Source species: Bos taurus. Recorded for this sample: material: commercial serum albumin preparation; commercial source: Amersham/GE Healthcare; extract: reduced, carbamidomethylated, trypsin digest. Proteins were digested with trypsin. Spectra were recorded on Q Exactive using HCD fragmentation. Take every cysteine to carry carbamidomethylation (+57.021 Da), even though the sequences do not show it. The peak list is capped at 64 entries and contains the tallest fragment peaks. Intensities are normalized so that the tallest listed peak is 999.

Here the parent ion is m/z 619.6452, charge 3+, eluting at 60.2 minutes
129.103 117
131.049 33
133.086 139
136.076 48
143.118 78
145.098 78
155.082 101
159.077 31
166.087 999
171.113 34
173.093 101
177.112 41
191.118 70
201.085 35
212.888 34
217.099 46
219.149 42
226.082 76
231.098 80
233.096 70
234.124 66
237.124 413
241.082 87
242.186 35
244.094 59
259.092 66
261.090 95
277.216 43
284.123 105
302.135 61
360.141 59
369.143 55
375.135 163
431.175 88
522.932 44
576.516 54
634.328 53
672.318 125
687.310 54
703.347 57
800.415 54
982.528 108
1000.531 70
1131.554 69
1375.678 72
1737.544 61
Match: ATEEQLKTVMENFVAF 99%
Modified residues: none
Elemental formula: C83H129N19O27S
Calculated monoisotopic mass: 1855.9026 Da
Cleavages seen: 8 of 15
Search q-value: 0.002
From protein: Albumin (ALB, P02769)
Location: 562-577
Taxon: Bos taurus
Precursor neutral mass: 1855.914 Da
Order not fixed by the main ion series: A1-T2, Q5-L6, T8-V9, M10-V14
Peaks accounted for:
129.103 117 n/a
131.049 33 n/a
133.086 139 n/a
136.076 48 n/a
143.118 78 VA-CO internal
145.098 78 a_2
155.082 101 b_2-H2O
159.077 31 n/a
166.087 999 y_1
171.113 34 VA internal
173.093 101 b_2
177.112 41 n/a
191.118 70 n/a
201.085 35 n/a
212.888 34 n/a
217.099 46 n/a
219.149 42 n/a
226.082 76 EN-H2O internal
231.098 80 TE internal
233.096 70 ME-CO internal
234.124 66 n/a
237.124 413 y_2
241.082 87 EE-H2O internal
242.186 35 LK internal
244.094 59 EN internal
259.092 66 EE internal
261.090 95 ME internal
277.216 43 n/a
284.123 105 b_3-H2O
302.135 61 b_3
360.141 59 TEE internal
369.143 55 n/a
375.135 163 MEN internal
431.175 88 b_4
522.932 44 n/a
576.516 54 n/a
634.328 53 n/a
672.318 125 b_6
687.310 54 n/a
703.347 57 n/a
800.415 54 b_7
982.528 108 b_9-H2O
1000.531 70 b_9
1131.554 69 n/a
1375.678 72 n/a
1737.544 61 n/a